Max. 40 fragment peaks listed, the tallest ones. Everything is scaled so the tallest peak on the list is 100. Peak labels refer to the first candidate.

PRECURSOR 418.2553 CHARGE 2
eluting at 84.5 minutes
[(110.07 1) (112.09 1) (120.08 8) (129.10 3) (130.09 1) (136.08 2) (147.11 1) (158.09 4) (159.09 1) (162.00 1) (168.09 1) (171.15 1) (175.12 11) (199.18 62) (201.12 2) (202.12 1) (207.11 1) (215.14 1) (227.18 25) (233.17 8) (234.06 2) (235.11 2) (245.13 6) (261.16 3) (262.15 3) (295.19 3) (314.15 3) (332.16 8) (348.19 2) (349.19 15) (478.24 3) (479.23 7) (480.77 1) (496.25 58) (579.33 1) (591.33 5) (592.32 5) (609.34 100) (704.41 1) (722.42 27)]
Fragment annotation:
* 175.12 = y1+ +R
* 262.15 = y2+ +S
* 349.19 = y3+ +S
* 496.25 = y4+ +F
* 609.34 = y5+ +I
* 722.42 = y6+ +L
* 227.18 = b2+ +IL
* 158.09 = y1-NH3+
* 245.13 = y2-NH3+
* 332.16 = y3-NH3+
* 478.24 = y4-H2O+
* 479.23 = y4-NH3+
* 591.33 = y5-H2O+
* 592.32 = y5-NH3+
* 704.41 = y6-H2O+
* 199.18 = a2+
* 207.11 = int. FS-CO
* 233.17 = int. IF-CO
* 235.11 = int. FS
* 261.16 = int. IF
* 348.19 = int. IFS
* 112.09 = Imm-R-NH3
* 120.08 = Imm-F
Sequence: ILIFSSR
Est. probability: 99%
Modifications: none
Molecular formula: C39H66N10O10
Precursor error: -0.3 ppm
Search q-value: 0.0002
Species: Homo sapiens
Neutral mass: 834.496 Da
Residues the ladder does not order: none

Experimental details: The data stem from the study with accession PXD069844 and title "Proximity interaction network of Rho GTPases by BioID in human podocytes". Species of origin: Homo sapiens. Experimental condition: material: immortalized podocytes, streptavidin pulldown; treatment: BioID bait Cdc42; genotype: wild type. Proteolysis was carried out with trypsin. Instrument: Orbitrap Fusion.